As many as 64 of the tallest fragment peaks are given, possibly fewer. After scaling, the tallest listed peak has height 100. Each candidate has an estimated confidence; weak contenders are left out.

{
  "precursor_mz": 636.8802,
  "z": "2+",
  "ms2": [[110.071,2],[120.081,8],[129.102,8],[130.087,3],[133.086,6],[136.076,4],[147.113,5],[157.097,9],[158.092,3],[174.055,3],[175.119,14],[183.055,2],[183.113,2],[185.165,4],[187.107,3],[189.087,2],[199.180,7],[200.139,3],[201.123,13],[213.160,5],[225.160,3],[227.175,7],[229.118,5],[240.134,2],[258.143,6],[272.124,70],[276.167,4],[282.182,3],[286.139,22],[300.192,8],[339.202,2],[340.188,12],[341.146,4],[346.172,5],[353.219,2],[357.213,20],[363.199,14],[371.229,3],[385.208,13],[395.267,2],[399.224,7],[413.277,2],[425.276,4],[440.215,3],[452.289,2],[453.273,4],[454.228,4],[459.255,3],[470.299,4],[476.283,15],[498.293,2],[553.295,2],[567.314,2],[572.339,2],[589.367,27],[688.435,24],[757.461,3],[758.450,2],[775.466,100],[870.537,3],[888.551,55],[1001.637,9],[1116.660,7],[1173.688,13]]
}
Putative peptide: VGDLLSVLLSTR
Confidence in the match: 0.99
Other candidates: none in contention
Mods: none; Elemental formula: C56H101N15O18; Monoisotopic mass: 1271.7449 Da; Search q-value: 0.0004; Neutral mass: 1271.746 Da; Order not fixed by the main ion series: none
Matched peaks: 129.102 = a2 | 157.097 = b2 | 158.092 = y1-NH3 | 175.119 = y1 | 183.113 = int. LS-H2O | 185.165 = int. VL-CO | 187.107 = int. SV | 189.087 = int. ST | 199.180 = int. LL-CO | 201.123 = int. LS | 213.160 = int. VL | 227.175 = int. LL | 229.118 = int. DL | 272.124 = b3 | 276.167 = y2 | 282.182 = int. LSV-H2O | 286.139 = int. GDL | 300.192 = int. LSV | 346.172 = y3-NH3 | 357.213 = a4 | 363.199 = y3 | 385.208 = b4 | 399.224 = int. GDLL | 413.277 = int. LLSV | 459.255 = y4-NH3 | 470.299 = a5 | 476.283 = y4 | 498.293 = b5 | 567.314 = b6-H2O | 572.339 = y5-NH3 | 589.367 = y5 | 688.435 = y6 | 757.461 = y7-H2O | 775.466 = y7 | 870.537 = y8-H2O | 888.551 = y8 | 1001.637 = y9 | 1116.660 = y10 | 1173.688 = y11

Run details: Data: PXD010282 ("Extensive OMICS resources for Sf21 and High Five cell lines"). The study covers Spodoptera frugiperda and Trichoplusia ni. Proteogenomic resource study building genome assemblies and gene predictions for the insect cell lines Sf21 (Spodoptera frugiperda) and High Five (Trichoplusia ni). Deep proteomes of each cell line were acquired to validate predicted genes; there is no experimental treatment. Conditions of this sample: strain: Sf21; material: cells; extract: tryptic peptides, high pH reversed-phase prefractionated; method: MaxQuant Andromeda peak list, HCD FTMS. The proteins were cleaved with trypsin. Fragment m/z values are singly charged equivalents where a charge could be assigned, and as recorded otherwise.